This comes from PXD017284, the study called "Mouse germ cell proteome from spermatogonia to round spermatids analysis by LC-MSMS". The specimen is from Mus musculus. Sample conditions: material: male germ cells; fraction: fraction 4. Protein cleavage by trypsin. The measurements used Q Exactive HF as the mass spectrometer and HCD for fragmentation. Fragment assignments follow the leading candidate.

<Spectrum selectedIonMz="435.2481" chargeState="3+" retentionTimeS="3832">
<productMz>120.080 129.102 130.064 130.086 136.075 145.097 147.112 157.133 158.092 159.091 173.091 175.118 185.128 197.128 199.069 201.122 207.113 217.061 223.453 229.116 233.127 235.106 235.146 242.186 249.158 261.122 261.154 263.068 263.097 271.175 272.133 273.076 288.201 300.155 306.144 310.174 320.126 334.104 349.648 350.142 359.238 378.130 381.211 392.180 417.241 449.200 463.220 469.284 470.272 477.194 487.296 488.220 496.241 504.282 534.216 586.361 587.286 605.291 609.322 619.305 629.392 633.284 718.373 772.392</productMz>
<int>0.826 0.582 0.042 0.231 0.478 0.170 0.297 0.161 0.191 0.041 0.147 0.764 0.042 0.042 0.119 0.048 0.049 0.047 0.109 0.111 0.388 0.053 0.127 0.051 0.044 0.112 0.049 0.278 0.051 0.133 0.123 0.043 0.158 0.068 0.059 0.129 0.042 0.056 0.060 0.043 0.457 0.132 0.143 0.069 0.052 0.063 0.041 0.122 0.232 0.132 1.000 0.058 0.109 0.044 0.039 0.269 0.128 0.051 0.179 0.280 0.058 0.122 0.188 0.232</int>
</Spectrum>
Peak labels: 175.118 y1+ +R, 288.201 y2+ +I, 359.238 y3+ +A, 487.296 y4+ +Q, 586.361 y5+ +V, 242.186 b2+ +IK, 504.282 b4+ +FD, 619.305 b5+ +D, 718.373 b6+ +V, 158.092 y1-NH3+, 271.175 y2-NH3+, 469.284 y4-H2O+, 470.272 y4-NH3+, 157.133 int AI-CO, 185.128 int AI, 378.130 int FDD, 477.194 int FDDV, 120.080 imm F
Rank 1: IKFDDVVQAIR
Probability correct: 0.99
Molecular formula: C59H98N16O17 | Calculated mass: 1302.7296 Da | Precursor mass error: -5.4 ppm | Intensity explained: 48% | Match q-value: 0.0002 | Measured neutral mass: 1302.722 Da | Order not fixed by the main ion series: I1-K2, F3-D4